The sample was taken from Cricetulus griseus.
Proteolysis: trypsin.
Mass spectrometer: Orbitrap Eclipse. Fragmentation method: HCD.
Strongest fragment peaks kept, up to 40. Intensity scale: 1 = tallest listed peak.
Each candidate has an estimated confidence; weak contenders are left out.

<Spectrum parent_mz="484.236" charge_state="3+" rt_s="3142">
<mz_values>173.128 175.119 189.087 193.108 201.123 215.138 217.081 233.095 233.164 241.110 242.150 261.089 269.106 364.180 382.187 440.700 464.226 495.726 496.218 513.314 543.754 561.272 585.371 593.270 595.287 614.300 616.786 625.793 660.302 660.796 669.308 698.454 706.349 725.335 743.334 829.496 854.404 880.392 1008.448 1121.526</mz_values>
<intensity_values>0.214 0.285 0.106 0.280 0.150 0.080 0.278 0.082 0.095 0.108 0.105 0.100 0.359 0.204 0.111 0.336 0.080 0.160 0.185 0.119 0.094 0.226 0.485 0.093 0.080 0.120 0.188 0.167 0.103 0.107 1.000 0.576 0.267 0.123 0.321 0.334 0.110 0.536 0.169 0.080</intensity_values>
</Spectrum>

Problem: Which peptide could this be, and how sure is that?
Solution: {"ISELQHEEFYR": 0.99}

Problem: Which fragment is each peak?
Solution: 175.119 is y1; 743.334 is y5; 880.392 is y6; 440.700 is y6++; 1008.448 is y7; 1121.526 is y8; 561.272 is y8++; 625.793 is y9++; 669.308 is y10++; 201.123 is b2; 495.726 is y7-H2O++; 496.218 is y7-NH3++; 616.786 is y9-H2O++; 660.302 is y10-H2O++; 660.796 is y10-NH3++; 173.128 is a2; 189.087 is internal-SE-CO; 217.081 is internal-SE; 242.150 is internal-LQ

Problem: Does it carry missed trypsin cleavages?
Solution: There are none.

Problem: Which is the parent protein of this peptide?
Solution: Heat shock protein 75 kDa, mitochondrial (Trap1, G3I027), residues 308 to 318.